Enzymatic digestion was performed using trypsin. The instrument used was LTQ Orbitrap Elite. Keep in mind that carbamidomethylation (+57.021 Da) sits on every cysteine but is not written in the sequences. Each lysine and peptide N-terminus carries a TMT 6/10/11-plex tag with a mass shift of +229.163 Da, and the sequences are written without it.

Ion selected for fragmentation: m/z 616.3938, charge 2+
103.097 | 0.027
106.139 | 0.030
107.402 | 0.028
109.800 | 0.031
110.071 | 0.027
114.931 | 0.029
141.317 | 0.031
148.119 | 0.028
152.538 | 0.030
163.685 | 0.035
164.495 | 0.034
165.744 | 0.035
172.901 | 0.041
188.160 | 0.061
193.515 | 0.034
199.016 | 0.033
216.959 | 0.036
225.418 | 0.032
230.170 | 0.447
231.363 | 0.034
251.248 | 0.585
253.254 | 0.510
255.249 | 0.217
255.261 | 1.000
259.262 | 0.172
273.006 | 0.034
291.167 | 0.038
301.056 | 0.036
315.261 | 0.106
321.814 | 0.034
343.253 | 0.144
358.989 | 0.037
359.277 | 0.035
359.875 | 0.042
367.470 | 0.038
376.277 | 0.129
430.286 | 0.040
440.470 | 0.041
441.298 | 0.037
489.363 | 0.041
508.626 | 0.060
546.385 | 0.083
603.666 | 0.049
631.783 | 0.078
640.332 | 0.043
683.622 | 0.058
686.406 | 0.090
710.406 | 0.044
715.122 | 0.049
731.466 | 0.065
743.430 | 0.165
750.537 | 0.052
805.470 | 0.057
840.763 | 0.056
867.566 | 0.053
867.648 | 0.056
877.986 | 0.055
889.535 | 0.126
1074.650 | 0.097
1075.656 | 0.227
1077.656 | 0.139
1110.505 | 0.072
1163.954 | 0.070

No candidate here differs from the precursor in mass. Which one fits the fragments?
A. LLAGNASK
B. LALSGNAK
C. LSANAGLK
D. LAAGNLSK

The answer is C. b and y ions matched to peaks: 3 for A, 3 for B, 9 for C and 3 for D.

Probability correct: 0.98
Explained peaks:
| m/z | ion |
|---|---|
| 376.277 | y1 +K |
| 489.363 | y2 +L |
| 546.385 | y3 +G |
| 731.466 | y5 +NA |
| 889.535 | y7 +SA |
| 343.253 | b1 +L |
| 430.286 | b2 +S |
| 686.406 | b5 +ANA |
| 743.430 | b6 +G |
| 315.261 | a1 |
| 230.170 | whole tag |